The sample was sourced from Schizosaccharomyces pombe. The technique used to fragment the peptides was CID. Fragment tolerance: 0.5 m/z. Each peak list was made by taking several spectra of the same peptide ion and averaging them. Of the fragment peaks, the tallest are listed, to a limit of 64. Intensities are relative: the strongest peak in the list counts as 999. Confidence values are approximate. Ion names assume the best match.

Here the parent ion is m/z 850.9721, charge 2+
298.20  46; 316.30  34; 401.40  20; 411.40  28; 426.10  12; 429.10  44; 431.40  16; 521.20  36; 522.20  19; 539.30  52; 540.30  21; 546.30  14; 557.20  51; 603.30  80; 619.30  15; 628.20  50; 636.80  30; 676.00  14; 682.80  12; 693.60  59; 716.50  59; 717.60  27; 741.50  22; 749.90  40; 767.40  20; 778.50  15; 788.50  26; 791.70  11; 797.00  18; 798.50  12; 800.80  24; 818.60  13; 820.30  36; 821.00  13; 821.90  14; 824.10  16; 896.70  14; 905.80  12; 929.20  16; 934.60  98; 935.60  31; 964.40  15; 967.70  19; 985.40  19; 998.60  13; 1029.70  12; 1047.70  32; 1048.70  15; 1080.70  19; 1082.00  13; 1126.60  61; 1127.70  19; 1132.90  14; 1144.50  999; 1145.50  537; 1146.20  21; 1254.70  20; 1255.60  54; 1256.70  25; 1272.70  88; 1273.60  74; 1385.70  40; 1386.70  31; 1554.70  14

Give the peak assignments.
603.30 = y(5); 716.50 = y(6) +I; 934.60 = y(8) +AF; 1047.70 = y(9) +I; 1144.50 = y(10) +P; 1272.70 = y(11) +Q; 636.80 = y(11)²⁺; 1385.70 = y(12) +L; 693.60 = y(12)²⁺; 749.90 = y(13)²⁺ +I; 800.80 = y(14)²⁺ +T; 316.30 = b(3) +TTI; 429.10 = b(4) +L; 557.20 = b(5) +Q; 767.40 = b(7) +PI; 1126.60 = y(10)-H2O; 1255.60 = y(11)-NH3; 298.20 = b(3)-H2O; 411.40 = b(4)-H2O; 539.30 = b(5)-H2O; 401.40 = a(4); 717.60 = y(6)+i; 935.60 = y(8)+i; 1048.70 = y(9)+i; 1145.50 = y(10)+i; 1256.70 = y(11)-NH3+i; 1273.60 = y(11)+i; 1386.70 = y(12)+i

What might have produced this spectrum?
TTILQPIAFIGDHFK - confident

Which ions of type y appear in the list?
y5, y6, y8, y9, y10, y11, y12, y13 and y14.

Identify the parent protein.
Cytochrome b-c1 complex subunit 10 (qcr10, Q9P7E0), residues 55 to 69.

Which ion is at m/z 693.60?
m/z 693.60 = y(12)²⁺; the last 12 residues (LQPIAFIGDHFK), charge 2+.

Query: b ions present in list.
b3, b4, b5 and b7.